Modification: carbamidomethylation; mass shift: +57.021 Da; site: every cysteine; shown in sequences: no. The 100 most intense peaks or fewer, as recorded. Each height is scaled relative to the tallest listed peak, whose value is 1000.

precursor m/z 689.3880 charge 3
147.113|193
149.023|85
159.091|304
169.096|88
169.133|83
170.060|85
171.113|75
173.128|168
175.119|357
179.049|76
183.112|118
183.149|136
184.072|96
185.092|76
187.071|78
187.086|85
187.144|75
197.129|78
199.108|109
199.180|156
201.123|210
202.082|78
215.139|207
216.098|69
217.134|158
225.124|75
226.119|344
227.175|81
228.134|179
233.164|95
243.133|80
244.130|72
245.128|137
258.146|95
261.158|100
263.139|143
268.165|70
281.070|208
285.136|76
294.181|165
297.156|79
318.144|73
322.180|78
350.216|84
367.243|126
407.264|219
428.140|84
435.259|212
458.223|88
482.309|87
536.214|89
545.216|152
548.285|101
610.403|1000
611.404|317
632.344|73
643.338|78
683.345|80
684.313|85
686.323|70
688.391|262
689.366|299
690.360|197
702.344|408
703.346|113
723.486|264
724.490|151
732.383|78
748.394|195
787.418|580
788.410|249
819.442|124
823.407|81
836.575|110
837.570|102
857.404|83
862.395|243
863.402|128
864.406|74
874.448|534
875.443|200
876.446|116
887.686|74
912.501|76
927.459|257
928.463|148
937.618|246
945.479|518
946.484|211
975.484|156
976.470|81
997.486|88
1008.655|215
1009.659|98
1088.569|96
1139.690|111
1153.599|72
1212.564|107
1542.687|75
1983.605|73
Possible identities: {"KDVDPFPQMATLLPLRPK": 0.99}
PTMs: none | Molecular formula: C95H156N24O25S | Precursor error: +1.3 ppm | Explained intensity: 28% | Bonds covered: 10 of 17 | Order not shown by the fragments: K1-D2, V3-D4, P5-F6, P7-Q8, P14-P17
Identified fragments:
147.11 y1
610.40 y5
723.49 y6
836.58 y7
937.62 y8
1008.66 y9
1139.69 y10
244.13 b2
458.22 b4
702.34 b6
927.46 b8
226.12 b2-H2O
1212.56 b11-H2O
367.24 internal-PLR
611.40 y5 13C
703.35 b6 13C
724.49 y6 13C
928.46 b8 13C
1009.66 y9 13C

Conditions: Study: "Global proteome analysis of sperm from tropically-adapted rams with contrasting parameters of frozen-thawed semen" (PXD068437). The sample was obtained from Ovis aries. The sample: strain: hair sheep. The peptides result from digestion with trypsin. These spectra were measured on Q Exactive Plus.